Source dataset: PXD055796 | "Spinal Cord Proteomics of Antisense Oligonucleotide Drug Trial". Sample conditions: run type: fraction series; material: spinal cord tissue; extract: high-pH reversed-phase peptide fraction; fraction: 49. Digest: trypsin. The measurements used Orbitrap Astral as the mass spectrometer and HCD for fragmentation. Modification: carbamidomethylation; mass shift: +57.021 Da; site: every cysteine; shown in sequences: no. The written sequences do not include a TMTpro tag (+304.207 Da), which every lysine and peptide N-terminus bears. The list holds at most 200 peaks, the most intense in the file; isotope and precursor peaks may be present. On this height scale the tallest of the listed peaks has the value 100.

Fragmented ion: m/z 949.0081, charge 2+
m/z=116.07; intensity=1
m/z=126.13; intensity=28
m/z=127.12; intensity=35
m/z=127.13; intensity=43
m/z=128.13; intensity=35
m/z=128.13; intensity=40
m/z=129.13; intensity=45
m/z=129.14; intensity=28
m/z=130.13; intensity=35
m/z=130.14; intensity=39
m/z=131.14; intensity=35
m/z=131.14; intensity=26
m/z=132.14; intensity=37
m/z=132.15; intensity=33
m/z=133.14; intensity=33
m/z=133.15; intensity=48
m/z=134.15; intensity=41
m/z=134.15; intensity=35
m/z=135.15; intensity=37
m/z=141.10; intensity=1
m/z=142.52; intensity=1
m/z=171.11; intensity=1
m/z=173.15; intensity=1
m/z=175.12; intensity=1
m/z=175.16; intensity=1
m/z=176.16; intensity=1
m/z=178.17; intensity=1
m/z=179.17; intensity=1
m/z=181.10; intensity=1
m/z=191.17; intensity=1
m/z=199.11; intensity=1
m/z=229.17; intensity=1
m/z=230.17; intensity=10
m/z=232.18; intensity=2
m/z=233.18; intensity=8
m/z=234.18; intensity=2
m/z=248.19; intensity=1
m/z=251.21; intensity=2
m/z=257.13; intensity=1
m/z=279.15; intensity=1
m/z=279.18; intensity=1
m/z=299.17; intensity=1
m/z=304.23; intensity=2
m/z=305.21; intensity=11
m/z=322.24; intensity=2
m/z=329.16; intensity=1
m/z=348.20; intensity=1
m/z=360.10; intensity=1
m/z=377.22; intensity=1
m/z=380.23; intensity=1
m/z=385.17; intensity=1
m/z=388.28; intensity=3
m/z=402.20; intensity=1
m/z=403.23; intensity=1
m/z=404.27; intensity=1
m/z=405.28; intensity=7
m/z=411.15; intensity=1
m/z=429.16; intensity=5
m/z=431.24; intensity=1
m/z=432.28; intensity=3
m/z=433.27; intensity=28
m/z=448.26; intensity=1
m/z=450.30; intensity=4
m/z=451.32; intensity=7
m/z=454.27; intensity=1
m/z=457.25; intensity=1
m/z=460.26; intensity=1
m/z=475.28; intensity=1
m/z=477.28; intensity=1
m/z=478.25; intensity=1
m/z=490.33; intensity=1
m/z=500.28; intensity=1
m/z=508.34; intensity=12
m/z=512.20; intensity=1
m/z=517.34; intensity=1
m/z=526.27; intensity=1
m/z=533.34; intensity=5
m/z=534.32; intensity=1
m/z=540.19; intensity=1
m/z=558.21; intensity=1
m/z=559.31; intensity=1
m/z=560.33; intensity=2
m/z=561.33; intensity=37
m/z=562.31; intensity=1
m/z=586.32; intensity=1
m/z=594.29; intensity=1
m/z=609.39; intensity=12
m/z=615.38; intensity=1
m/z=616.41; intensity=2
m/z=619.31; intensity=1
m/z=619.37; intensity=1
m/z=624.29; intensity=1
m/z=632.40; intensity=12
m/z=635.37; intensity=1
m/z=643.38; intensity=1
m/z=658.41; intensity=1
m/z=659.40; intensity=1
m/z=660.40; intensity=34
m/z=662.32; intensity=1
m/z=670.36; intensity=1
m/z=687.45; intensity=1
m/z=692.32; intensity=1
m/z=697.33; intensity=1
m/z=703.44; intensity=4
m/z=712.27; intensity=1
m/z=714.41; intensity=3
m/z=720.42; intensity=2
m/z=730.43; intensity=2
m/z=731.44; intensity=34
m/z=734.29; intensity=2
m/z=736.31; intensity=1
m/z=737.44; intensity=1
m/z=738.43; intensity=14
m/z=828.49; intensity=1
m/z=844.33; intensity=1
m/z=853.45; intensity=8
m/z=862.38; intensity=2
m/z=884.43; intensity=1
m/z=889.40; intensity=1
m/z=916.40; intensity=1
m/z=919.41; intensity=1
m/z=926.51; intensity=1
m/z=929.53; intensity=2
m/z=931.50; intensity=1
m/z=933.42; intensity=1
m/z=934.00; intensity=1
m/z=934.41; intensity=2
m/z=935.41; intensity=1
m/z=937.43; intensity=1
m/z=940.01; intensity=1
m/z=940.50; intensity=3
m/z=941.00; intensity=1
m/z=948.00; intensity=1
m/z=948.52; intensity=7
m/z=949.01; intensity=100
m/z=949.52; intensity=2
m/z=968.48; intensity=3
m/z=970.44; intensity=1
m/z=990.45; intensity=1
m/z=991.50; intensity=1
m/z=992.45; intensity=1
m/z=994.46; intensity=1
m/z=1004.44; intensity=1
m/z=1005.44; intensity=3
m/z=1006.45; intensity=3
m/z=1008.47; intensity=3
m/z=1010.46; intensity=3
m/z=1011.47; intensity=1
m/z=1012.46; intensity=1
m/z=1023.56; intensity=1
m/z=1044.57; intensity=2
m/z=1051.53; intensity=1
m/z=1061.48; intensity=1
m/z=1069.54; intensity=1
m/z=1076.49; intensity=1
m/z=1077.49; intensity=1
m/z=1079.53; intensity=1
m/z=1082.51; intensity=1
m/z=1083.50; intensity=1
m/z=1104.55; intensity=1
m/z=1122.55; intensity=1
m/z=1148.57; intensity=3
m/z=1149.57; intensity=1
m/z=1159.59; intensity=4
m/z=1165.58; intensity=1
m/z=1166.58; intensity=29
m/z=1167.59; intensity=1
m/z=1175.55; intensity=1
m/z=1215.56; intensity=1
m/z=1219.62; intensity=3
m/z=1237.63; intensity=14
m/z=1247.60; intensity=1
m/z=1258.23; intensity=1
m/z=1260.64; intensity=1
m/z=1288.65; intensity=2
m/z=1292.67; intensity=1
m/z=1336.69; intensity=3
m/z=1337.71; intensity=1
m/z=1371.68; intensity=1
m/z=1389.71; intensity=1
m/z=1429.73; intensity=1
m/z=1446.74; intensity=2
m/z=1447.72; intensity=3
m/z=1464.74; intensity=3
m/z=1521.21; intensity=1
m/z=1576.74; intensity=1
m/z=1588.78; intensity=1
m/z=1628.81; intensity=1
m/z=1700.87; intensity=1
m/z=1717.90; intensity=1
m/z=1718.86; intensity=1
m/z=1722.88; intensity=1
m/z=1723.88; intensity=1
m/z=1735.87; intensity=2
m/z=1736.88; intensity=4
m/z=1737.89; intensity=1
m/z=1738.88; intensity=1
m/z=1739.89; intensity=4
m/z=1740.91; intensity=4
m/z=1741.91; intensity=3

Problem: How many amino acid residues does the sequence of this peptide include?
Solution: 12 residues in total.

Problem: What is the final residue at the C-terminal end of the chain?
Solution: The residue is lysine (K).

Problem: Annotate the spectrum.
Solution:
451.32  y1+ +K
508.34  y2+ +G
609.39  y3+ +T
738.43  y4+ +E
853.45  y5+ +D
968.48  y6+ +D
1069.54  y7+ +T
1166.58  y8+ +P
1237.63  y9+ +A
619.31  y9++
1336.69  y10+ +V
1464.74  y11+ +Q
433.27  b1+ +Q
561.33  b2+ +Q
660.40  b3+ +V
731.44  b4+ +A
828.49  b5+ +P
929.53  b6+ +T
1044.57  b7+ +D
1159.59  b8+ +D
1288.65  b9+ +E
1389.71  b10+ +T
490.33  y2-H2O+
720.42  y4-H2O+
1051.53  y7-H2O+
526.27  y7-H2O++
1148.57  y8-H2O+
1219.62  y9-H2O+
1446.74  y11-H2O+
1447.72  y11-NH3+
643.38  b3-NH3+
714.41  b4-NH3+
1371.68  b10-H2O+
405.28  a1+
533.34  a2+
632.40  a3+
703.44  a4+
1260.64  a9+
940.01  parent-H2O++
940.50  parent-NH3++
949.01  parent++
171.11  VA internal
181.10  PT-H2O internal
199.11  PT internal
299.17  QVA internal
360.10  DDE internal
385.17  APTD internal
429.16  PTDD internal
558.21  PTDDE internal
305.21  cleaved tag
126.13  reporter ion
127.12  reporter ion
127.13  reporter ion
128.13  reporter ion
128.13  reporter ion
129.13  reporter ion
129.14  reporter ion
130.13  reporter ion
130.14  reporter ion
131.14  reporter ion
131.14  reporter ion
132.14  reporter ion
132.15  reporter ion
133.14  reporter ion
133.15  reporter ion
134.15  reporter ion
134.15  reporter ion
135.15  reporter ion
941.00  parent-NH3++ 13C
1149.57  y8-H2O+ 13C
1167.59  y8+ 13C

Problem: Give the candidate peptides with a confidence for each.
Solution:
- QQVAPTDDETGK, secure

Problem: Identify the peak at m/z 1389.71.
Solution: You are looking at b10+ at m/z 1389.71, which corresponds to the first 10 residues (QQVAPTDDET), charge 1+.

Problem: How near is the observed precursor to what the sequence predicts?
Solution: By calculation the m/z is 949.0116, which means an error of -3.6 ppm.

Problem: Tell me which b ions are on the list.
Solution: b1, b2, b3, b4, b5, b6, b7, b8, b9 and b10.